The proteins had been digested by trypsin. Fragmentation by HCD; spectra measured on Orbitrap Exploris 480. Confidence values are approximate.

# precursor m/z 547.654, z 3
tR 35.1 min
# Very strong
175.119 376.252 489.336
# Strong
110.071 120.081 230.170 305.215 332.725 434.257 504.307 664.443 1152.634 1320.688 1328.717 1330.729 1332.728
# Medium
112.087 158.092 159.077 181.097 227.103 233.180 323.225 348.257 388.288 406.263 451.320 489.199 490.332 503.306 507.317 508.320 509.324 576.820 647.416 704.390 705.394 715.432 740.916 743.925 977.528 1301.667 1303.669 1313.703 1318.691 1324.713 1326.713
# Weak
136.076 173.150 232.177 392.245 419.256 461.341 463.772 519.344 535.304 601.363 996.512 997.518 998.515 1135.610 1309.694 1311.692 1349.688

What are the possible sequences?
[TMTpro]-ALPEFDGK[TMTpro]R
Confidence in the match: highly likely

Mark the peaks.
Imm-R-NH3 (112.09) | Imm-F (120.08) | y1-NH3 (158.09) | y1 (175.12) | whole tag (305.22) | y3++ (332.73) | a1 (348.26) | b1 (376.25) | a2 (461.34) | y5++ (463.77) | int PEFD (489.20) | b2 (489.34) | y7++ (576.82) | y3-NH3 (647.42) | y3 (664.44) | b4 (715.43) | b6 (977.53) | y7-NH3 (1135.61) | y7 (1152.63)

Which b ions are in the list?
b1, b2, b4 and b6.